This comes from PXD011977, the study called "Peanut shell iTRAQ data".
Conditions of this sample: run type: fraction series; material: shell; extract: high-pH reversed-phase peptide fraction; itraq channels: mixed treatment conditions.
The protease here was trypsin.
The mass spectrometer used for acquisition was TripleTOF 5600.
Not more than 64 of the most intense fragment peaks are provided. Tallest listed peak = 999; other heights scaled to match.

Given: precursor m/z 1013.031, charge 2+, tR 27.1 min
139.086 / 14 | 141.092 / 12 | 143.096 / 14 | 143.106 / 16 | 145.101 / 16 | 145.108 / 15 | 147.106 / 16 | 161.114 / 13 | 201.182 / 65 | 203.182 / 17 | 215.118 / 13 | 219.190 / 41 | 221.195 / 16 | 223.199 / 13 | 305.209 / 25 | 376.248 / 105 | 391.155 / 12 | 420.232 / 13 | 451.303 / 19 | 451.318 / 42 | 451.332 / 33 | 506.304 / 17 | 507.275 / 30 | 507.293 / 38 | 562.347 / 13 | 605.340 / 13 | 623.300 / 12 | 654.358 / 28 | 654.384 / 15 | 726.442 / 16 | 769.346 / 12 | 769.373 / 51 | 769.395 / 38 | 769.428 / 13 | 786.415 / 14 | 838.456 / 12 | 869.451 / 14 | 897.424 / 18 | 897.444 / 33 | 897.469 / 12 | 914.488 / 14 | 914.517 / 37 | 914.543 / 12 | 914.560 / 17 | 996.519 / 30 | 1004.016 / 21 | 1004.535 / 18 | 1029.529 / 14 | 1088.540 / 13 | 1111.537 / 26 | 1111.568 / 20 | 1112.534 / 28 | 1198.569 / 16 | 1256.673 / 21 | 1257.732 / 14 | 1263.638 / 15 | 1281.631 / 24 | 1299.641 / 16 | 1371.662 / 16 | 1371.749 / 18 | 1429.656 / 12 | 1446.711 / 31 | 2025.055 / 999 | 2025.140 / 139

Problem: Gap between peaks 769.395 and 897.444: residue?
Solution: The residue mass of glutamine (Q) is 128.059, which matches the gap of 128.049.

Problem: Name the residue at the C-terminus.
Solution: Residue: lysine (K).

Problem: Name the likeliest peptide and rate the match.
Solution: [+304.2054]-AMFDQVDSTFQK[+304.2054] (prob. 0.99)

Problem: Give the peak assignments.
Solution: y1 at 451.318, y3 at 726.442, y5 at 914.517, y8 at 1256.673, b1 at 376.248, b2 at 507.293, b3 at 654.358, b4 at 769.395, b5 at 897.444, b6 at 996.519, b7 at 1111.537, b8 at 1198.569, b9 at 1299.641, b10 at 1446.711, y2-NH3 at 562.347, b9-H2O at 1281.631, b10-NH3 at 1429.656, a5 at 869.451, p-H2O++ at 1004.016, p-NH3++ at 1004.535, p at 2025.055, b7 13C at 1112.534